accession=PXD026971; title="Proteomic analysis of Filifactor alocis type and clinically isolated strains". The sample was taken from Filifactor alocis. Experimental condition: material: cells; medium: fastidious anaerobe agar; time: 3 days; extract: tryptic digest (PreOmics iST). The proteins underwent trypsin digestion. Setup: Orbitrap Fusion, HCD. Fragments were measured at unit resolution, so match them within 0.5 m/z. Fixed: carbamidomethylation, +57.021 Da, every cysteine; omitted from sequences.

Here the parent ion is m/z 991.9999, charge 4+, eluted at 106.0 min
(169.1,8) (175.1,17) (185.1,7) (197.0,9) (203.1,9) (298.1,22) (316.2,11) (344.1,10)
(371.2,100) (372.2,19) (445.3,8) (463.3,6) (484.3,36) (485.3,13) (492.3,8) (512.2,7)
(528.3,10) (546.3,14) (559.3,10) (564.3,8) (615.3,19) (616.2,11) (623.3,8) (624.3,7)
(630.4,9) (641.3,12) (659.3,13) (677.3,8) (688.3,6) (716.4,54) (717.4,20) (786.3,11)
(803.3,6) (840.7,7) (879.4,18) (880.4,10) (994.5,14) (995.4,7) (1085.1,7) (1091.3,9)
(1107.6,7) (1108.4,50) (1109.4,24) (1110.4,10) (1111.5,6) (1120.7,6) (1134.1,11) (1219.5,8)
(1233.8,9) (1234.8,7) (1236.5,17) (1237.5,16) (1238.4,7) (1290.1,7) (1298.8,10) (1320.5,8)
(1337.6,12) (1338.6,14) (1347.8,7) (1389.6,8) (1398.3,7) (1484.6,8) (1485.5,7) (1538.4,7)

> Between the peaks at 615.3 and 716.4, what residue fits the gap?
The residue matching the gap of 101.1 is threonine (T), residue mass 101.0.

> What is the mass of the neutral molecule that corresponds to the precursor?
With 1.00728 as the proton mass, (m/z − 1.00728) × 4 = 3963.970 Da.

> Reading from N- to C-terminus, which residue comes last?
Arginine, written R.

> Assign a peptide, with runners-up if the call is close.
TTIFTLGSADYTVEGVAMKLDAPVFTQDNYTMLPVR (firm, 98%)

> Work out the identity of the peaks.
y1+ 175.1; b2-H2O+ 185.1; b2+ 203.1; b3-H2O+ 298.1; b3+ 316.2; y3+ 371.2; y3+ isotope 372.2; b4-H2O+ 445.3; b4+ 463.3; y4+ 484.3; y4+ isotope 485.3; b5-H2O+ 546.3; b5+ 564.3; y5+ 615.3; b6-H2O+ 659.3; b6+ 677.3; y6+ 716.4; y6+ isotope 717.4; b8-H2O+ 803.3; y7+ 879.4; y7+ isotope 880.4; b21++ 1107.6; y9+ 1108.4; y9+ isotope 1109.4; b22-H2O++ 1134.1; y10-NH3+ 1219.5; y22++ 1233.8; y10+ 1236.5; y10+ isotope 1237.5; y11-NH3+ 1320.5; y11+ 1337.6; y24++ 1347.8; y25++ 1398.3; y12+ 1484.6; y12+ isotope 1485.5

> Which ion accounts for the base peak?
The peak at m/z 371.2 belongs to y3+, i.e. the last 3 residues (PVR), charge 1+.

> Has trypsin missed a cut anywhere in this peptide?
Number missed: 1, directly after K19.